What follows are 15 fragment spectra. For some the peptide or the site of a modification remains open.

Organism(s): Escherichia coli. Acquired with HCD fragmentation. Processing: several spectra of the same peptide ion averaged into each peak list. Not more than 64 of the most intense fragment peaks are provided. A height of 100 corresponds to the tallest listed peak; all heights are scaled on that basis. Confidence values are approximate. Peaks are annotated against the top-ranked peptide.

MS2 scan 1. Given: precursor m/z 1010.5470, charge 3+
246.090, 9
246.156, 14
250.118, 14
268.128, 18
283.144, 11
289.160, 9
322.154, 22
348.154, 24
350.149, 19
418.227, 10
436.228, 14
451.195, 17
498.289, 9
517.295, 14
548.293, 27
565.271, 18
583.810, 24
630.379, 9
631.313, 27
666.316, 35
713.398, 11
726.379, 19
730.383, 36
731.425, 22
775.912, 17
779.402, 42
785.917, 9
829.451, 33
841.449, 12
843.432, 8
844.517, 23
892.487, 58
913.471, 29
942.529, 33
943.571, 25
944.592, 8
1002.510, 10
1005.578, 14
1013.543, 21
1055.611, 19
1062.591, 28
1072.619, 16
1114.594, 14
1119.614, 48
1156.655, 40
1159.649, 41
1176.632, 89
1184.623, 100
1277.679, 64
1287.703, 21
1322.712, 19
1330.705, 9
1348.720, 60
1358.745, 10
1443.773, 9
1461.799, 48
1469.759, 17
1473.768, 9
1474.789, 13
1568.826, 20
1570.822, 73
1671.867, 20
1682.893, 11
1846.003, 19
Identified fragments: 283.144: y4^2, 289.160: y2, 436.228: y3, 498.289: internal PSTVI, 548.293: b11-H2O^2, 565.271: y4, 583.810: b12-H2O^2, 666.316: y5, 713.398: b7, 726.379: b15-H2O^2, 775.912: b16-H2O^2, 779.402: y6, 841.449: b17^2, 892.487: y7, 913.471: b9, 1005.578: y8, 1062.591: y9, 1119.614: y10, 1176.632: y11, 1184.623: b12, 1277.679: y12, 1330.705: y13-H2O, 1348.720: y13, 1461.799: y14, 1469.759: b15, 1568.826: b16, 1846.003: y18
Peptide call: ARETAALEAVTAPSTVIATGGGIILTEFNR 99%

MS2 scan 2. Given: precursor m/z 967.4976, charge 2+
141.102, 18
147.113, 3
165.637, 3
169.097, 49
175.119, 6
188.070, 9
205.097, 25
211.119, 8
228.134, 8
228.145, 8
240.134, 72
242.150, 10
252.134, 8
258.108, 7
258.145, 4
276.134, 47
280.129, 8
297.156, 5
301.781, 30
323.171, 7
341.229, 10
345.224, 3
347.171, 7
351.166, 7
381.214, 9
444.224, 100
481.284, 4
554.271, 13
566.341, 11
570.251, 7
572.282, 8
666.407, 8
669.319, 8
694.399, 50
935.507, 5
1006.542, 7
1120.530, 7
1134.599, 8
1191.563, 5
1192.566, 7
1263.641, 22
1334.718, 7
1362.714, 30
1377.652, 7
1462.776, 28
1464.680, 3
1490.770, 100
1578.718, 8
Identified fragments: 141.102: internal PA-CO, 169.097: internal PA, 205.097: y1, 211.119: b2-NH3, 228.134: internal VQ, 228.145: b2, 240.134: internal PAA, 258.108: internal QE, 276.134: y2, 297.156: internal QPA, 341.229: b3, 347.171: y3, 444.224: y4, 566.341: b5, 570.251: internal PGSAQE, 572.282: y5, 666.407: a6, 694.399: b6, 935.507: b9, 1006.542: b10, 1134.599: b11, 1263.641: b12, 1334.718: a13, 1362.714: b13, 1462.776: a14, 1490.770: b14
Peptide call: ARLPQQPGSAQEVQPAAW 99%

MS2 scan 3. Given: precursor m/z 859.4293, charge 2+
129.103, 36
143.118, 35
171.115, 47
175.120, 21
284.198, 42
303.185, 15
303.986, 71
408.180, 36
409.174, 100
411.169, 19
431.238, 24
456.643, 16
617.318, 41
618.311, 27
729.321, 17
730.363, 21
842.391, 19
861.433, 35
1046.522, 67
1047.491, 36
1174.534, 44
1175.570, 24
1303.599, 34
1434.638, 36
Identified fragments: 143.118: a2, 171.115: b2, 175.120: y1, 284.198: b3, 303.185: y2, 431.238: y3, 617.318: y4, 618.311: y4 M+1, 861.433: y6, 1046.522: y8, 1303.599: y10, 1434.638: y11
Peptide call: AVLMEQGQMIWQQR 98%

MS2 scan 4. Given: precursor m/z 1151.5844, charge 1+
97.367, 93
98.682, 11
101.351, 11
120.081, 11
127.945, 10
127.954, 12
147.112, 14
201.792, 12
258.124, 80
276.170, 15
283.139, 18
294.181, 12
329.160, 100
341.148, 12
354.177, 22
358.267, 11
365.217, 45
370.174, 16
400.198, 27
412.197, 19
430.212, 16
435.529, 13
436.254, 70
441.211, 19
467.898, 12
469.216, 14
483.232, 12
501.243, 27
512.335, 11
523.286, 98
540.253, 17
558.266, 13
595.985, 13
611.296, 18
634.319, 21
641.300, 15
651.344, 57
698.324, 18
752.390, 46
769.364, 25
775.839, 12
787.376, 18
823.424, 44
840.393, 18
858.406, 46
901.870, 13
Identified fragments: 120.081: imm F, 147.112: y1, 258.124: b2, 276.170: y2-H2O, 294.181: y2, 329.160: b3, 365.217: y3, 400.198: b4, 430.212: internal WAAT, 436.254: y4, 483.232: b5-H2O, 501.243: b5, 523.286: y5, 611.296: b6-H2O, 634.319: y6-NH3, 651.344: y6, 698.324: b7-H2O, 752.390: y7, 769.364: b8-H2O, 787.376: b8, 823.424: y8, 840.393: b9-H2O, 858.406: b9
Peptide call: AWAATQSAAFK 99%

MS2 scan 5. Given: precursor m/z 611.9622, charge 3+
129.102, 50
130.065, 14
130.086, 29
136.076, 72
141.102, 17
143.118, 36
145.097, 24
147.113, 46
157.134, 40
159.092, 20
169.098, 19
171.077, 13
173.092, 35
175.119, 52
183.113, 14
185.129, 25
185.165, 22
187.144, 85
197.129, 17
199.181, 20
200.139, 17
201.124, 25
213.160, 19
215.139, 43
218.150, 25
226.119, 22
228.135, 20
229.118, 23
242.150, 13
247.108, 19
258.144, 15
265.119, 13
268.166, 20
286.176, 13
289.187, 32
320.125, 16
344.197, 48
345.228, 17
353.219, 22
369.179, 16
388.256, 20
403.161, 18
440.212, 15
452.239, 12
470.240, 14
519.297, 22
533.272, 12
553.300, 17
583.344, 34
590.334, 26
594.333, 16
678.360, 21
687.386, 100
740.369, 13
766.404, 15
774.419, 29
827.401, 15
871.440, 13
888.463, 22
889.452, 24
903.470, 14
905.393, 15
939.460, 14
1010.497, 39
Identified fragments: 129.102: y1-H2O, 130.086: y1-NH3, 145.097: y3^2, 147.113: y1, 173.092: b2, 200.139: y2-H2O, 201.124: y2-NH3, 218.150: y2, 242.150: internal VAA, 268.166: b3-H2O, 286.176: b3, 289.187: y3, 344.197: y7^2, 388.256: y4, 440.212: b5-H2O, 470.240: internal PAMVA, 519.297: y5, 553.300: b6-H2O, 590.334: y6, 687.386: y7, 774.419: y8, 871.440: y9-NH3, 888.463: y9, 889.452: y9 M+1
Peptide call: ATIDGLEN[Deamidated]MNSPAMVAAK 60%; else ATIDGLENMN[Deamidated]SPAMVAAK 40%

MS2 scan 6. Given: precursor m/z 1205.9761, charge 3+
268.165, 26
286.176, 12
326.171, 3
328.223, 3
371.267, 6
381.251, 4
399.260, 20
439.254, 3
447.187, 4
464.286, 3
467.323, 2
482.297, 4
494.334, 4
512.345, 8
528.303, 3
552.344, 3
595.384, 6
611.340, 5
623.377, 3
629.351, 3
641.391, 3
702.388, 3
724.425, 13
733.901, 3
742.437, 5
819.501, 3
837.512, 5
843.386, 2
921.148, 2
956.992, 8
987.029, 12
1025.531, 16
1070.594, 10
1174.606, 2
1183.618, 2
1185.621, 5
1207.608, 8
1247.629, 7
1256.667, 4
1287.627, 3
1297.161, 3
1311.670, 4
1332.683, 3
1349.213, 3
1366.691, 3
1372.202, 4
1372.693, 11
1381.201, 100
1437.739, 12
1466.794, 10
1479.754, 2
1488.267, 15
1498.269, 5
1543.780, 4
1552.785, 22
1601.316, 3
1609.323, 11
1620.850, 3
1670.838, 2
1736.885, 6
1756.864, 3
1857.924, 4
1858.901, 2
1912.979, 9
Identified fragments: 268.165: b3-H2O, 286.176: b3, 328.223: internal TLL, 371.267: a4, 381.251: b4-H2O, 399.260: b4, 494.334: b5-H2O, 512.345: b5, 623.377: b6-H2O, 641.391: b6, 724.425: b7-H2O, 742.437: b7, 837.512: b8-H2O, 987.029: y17^2, 1025.531: y9, 1247.629: y21^2, 1297.161: y22^2, 1332.683: y23^2, 1372.202: y24-H2O^2, 1372.693: y24-NH3^2, 1381.201: y24^2, 1437.739: y25^2, 1479.754: y26-NH3^2, 1488.267: y26^2, 1543.780: y27-H2O^2, 1552.785: y27^2, 1609.323: y28^2
Peptide call: ATLLIETLPAVFQMDEILHALRDHIVGLNC[Carbamidomethyl]GR 90%

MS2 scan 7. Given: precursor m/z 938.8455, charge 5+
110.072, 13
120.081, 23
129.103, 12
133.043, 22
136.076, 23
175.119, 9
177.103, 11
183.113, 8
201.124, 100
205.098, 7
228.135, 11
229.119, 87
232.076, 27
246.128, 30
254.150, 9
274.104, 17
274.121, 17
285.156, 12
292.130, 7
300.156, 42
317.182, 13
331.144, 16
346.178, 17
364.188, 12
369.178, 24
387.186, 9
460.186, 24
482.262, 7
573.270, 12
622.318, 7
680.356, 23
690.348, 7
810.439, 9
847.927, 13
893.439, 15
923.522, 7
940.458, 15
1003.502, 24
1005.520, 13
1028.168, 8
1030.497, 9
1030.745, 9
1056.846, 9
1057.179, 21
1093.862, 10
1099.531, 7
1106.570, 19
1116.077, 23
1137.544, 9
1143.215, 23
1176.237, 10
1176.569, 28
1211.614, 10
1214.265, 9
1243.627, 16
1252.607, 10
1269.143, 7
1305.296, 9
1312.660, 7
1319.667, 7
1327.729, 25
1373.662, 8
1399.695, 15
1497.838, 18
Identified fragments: 110.072: imm H, 120.081: imm F, 133.043: imm C(cam), 136.076: imm Y, 175.119: y1, 177.103: internal GF-CO, 201.124: a2, 205.098: internal GF, 229.119: b2, 232.076: internal AC[Carbamidomethyl], 246.128: internal C[Carbamidomethyl]L-CO, 274.104: internal SAD, 274.121: internal C[Carbamidomethyl]L, 292.130: internal GFS, 300.156: b3, 331.144: internal C[Carbamidomethyl]LG, 387.186: internal SADL, 460.186: b4, 573.270: b5, 622.318: y10^2, 680.356: y5, 1005.520: y8, 1028.168: y26^3, 1057.179: y27^3, 1106.570: y9, 1176.569: y30^3, 1214.265: y31^3, 1243.627: y10, 1252.607: y32^3, 1269.143: y22^2, 1305.296: y34^3, 1319.667: y23^2
Peptide call: DLAC[Carbamidomethyl]LGFSADLVMQSFC[Carbamidomethyl]HTAAYPKPVDVN[Deamidated]THHTLPDFIMNR 70%; else DLAC[Carbamidomethyl]LGFSADLVMQ[Deamidated]SFC[Carbamidomethyl]HTAAYPKPVDVNTHHTLPDFIMNR 20%

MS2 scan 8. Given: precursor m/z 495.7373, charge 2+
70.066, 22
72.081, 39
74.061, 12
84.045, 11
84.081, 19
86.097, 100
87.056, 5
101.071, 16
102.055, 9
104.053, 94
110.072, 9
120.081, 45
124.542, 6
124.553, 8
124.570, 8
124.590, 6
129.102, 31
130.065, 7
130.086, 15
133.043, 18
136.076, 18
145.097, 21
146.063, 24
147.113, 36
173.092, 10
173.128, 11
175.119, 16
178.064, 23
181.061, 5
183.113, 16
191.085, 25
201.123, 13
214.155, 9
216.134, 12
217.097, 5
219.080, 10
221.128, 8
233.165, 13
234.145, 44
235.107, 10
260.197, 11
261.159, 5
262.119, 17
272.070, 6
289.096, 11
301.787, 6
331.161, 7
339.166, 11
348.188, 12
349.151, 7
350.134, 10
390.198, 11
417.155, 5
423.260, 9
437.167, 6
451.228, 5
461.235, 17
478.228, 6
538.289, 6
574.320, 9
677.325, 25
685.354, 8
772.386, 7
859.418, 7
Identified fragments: 84.045: imm E-H2O, 84.081: imm K-NH3, 86.097: imm L/I, 101.071: imm Q, 102.055: imm E, 129.102: y1-H2O, 130.086: y1-NH3, 133.043: a1, 147.113: y1, 272.070: b2-NH3, 289.096: b2, 390.198: y4, 417.155: b3, 461.235: y5, 574.320: y6, 685.354: y7-NH3
Peptide call: C[Carbamidomethyl]QQIAGGEK 99%

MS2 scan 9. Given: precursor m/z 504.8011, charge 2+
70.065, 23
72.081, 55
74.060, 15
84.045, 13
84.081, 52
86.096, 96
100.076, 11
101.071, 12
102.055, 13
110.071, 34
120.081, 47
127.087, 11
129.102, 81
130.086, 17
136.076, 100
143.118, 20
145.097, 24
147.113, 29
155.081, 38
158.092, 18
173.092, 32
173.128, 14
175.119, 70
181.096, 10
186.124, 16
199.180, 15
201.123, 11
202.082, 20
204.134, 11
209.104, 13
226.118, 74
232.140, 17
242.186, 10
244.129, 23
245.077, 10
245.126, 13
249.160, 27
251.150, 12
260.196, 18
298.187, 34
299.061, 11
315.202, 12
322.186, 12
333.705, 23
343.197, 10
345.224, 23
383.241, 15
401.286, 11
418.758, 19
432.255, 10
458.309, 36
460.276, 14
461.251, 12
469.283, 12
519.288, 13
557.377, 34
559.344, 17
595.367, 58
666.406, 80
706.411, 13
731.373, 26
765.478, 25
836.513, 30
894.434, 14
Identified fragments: 72.081: imm V, 74.060: imm T, 86.096: imm L/I, 110.071: imm H, 145.097: a2, 155.081: b2-H2O, 158.092: y1-NH3, 173.092: b2, 175.119: y1, 209.104: internal AH, 226.118: b3-H2O, 232.140: y2, 244.129: b3, 251.150: internal HL, 298.187: y5^2, 315.202: a4, 322.186: internal AHL, 333.705: y6^2, 343.197: b4, 345.224: y3, 383.241: y7^2, 418.758: y8^2, 458.309: y4, 460.276: y9-H2O^2, 469.283: y9^2, 595.367: y5, 666.406: y6, 765.478: y7, 836.513: y8
Peptide call: ATAVAHLIGR 99%

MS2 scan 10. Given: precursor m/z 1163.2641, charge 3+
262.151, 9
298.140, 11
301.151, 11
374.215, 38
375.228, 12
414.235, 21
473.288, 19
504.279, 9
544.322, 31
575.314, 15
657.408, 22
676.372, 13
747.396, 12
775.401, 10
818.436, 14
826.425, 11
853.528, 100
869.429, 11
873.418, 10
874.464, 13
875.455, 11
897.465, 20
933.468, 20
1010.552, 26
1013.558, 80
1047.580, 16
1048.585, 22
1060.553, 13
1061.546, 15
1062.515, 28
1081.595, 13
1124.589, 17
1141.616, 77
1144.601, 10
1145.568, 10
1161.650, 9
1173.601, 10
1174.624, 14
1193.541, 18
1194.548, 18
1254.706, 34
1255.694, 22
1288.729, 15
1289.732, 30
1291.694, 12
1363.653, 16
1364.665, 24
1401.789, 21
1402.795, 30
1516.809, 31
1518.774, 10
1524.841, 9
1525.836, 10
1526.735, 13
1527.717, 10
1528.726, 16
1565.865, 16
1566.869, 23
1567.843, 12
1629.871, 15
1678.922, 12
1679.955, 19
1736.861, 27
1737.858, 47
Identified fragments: 301.151: b3, 374.215: y3, 414.235: b4, 473.288: y4, 544.322: y5, 657.408: y6, 826.425: b8, 853.528: y8, 873.418: b17^2, 897.465: b9, 1010.552: b10, 1013.558: y9, 1081.595: b11, 1124.589: y10-NH3, 1141.616: y10, 1254.706: y11, 1255.694: y11 M+1, 1401.789: y12, 1402.795: y12 M+1, 1516.809: y13, 1629.871: y14
Peptide call: DGKLPSDLAIATFGDN[Deamidated]ELLDFLQC[Carbamidomethyl]PVLAVAQR 99%

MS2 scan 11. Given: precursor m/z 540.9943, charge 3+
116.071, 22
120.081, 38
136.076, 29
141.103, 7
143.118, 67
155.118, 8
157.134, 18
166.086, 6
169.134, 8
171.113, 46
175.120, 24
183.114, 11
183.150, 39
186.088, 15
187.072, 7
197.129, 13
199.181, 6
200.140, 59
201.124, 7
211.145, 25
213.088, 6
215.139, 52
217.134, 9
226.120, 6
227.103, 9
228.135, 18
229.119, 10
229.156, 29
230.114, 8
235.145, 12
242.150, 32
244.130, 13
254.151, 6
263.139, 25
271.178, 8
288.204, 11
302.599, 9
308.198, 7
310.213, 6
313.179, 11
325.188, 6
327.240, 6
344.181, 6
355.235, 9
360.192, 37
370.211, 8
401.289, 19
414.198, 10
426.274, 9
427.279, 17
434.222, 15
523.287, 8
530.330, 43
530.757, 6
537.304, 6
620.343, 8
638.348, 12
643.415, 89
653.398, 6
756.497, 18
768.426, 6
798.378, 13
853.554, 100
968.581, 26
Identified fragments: 143.118: a2, 171.113: b2, 175.120: y1, 183.150: internal PI-CO, 186.088: internal AN, 200.140: internal NI-CO, 201.124: internal ID-CO, 211.145: internal PI, 213.088: internal DP, 228.135: internal NI, 229.119: internal ID, 242.150: b3, 271.178: y2-NH3, 288.204: y2, 327.240: a4, 355.235: b4, 370.211: internal ALAN, 401.289: y3, 414.198: internal ANID, 426.274: b5, 427.279: y7^2, 523.287: b6-NH3, 530.330: y4, 643.415: y5, 653.398: b7, 756.497: y6, 768.426: b8, 853.554: y7, 968.581: y8
Peptide call: AVALANIDPIIELIR 99%

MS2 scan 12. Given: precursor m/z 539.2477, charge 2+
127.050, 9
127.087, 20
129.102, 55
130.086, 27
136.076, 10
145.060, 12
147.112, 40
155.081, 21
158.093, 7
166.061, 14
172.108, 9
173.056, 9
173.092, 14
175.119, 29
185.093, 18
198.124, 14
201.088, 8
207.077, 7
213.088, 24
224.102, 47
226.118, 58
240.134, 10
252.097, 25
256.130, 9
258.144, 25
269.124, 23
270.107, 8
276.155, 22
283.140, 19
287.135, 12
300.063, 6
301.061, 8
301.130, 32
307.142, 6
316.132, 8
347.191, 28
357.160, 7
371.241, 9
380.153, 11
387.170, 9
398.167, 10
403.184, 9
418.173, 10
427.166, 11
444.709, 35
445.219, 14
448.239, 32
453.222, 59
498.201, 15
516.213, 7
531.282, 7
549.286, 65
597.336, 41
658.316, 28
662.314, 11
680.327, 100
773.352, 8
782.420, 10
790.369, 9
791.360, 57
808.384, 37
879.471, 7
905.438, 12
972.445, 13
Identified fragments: 127.087: internal GP-CO, 129.102: y1-H2O, 130.086: y1-NH3, 145.060: a2, 147.112: y1, 155.081: internal GP, 173.056: b2, 173.092: internal TA, 198.124: internal PQ-CO, 201.088: internal AE, 226.118: internal PQ, 252.097: b3-H2O, 258.144: y2-H2O, 270.107: b3, 276.155: y2, 283.140: internal GPQ, 347.191: y3, 357.160: internal PQM, 380.153: b4-H2O, 398.167: b4, 403.184: internal TTAE, 444.709: y8-NH3^2, 445.219: y8-NH3^2 M+1, 448.239: y4, 453.222: y8^2, 549.286: y5, 662.314: y6-H2O, 680.327: y6, 790.369: y7-H2O, 791.360: y7-NH3, 808.384: y7, 905.438: y8
Peptide call: DGPQMTTAEK 99%

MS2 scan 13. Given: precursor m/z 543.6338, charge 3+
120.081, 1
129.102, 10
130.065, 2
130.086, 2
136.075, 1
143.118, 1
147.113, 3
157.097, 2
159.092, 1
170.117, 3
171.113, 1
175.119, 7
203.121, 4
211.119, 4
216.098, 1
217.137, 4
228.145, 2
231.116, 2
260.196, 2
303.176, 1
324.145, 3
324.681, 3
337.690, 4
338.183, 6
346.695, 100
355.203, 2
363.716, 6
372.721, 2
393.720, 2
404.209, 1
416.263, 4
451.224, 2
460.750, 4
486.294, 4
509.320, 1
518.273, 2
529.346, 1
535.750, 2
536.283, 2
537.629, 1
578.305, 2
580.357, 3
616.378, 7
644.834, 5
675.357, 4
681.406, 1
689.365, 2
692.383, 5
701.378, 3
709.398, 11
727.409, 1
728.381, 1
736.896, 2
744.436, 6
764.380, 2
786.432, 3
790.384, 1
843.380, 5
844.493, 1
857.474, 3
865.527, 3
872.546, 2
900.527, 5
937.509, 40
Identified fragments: 136.075: imm Y, 175.119: y1, 211.119: b2-NH3, 228.145: b2, 337.690: y5-H2O^2, 338.183: y5-NH3^2, 346.695: y5^2, 355.203: b7^2, 404.209: y6^2, 460.750: y7^2, 509.320: b5, 518.273: internal PTYR, 537.629: prec-H2O^3, 578.305: y4-NH3, 580.357: b6, 644.834: y11^2, 675.357: y5-NH3, 681.406: a7, 692.383: y5, 701.378: y12^2, 709.398: b7, 790.384: y6-NH3, 937.509: b9
Peptide call: ARLPAAEIDPTYRR 99%

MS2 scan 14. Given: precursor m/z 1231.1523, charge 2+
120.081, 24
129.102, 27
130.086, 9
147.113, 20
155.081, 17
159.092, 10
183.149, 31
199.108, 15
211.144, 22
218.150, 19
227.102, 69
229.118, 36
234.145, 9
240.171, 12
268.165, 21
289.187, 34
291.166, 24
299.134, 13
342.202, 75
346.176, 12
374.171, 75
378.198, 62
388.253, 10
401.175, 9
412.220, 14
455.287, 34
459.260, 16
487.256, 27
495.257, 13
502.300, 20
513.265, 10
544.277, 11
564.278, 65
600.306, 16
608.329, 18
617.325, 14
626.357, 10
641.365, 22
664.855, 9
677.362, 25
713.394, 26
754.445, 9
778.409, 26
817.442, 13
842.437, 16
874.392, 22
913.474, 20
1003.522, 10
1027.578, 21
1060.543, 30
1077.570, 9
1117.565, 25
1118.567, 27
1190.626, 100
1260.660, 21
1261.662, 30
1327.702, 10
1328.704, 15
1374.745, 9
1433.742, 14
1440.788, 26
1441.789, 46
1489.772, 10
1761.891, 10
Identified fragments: 129.102: y1-H2O, 130.086: y1-NH3, 147.113: y1, 159.092: imm W, 218.150: y2, 229.118: b2, 289.187: y3, 342.202: b3, 388.253: y4, 455.287: b4, 502.300: y5, 617.325: y6, 641.365: b5, 754.445: b6, 817.442: y8, 1027.578: y10, 1077.570: b9
Peptide call: DLLIWLEGHLDQ[Deamidated]PLSLDNVAAK 98%

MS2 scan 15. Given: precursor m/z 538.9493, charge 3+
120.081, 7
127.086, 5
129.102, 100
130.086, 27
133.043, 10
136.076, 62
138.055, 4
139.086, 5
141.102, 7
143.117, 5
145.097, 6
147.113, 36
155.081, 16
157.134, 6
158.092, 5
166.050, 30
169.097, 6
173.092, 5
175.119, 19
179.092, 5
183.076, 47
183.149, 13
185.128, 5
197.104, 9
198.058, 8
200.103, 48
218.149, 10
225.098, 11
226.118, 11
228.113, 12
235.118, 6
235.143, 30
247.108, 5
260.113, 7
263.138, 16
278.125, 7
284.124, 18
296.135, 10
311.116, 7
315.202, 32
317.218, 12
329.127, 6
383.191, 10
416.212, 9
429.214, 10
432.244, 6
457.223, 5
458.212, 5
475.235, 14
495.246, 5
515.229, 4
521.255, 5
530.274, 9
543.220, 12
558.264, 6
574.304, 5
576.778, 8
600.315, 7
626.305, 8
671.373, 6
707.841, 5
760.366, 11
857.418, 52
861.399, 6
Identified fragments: 129.102: y1-H2O, 130.086: y1-NH3, 145.097: a2, 147.113: y1, 155.081: b2-H2O, 173.092: b2, 317.218: y3, 416.212: b4, 432.244: y4, 495.246: y9^2, 600.315: y11^2, 861.399: y8
Peptide call: ATKDPIKN[Deamidated]EANN[Deamidated]GLK 50%; else ATKDPIKNEAN[Deamidated]N[Deamidated]GLK 45%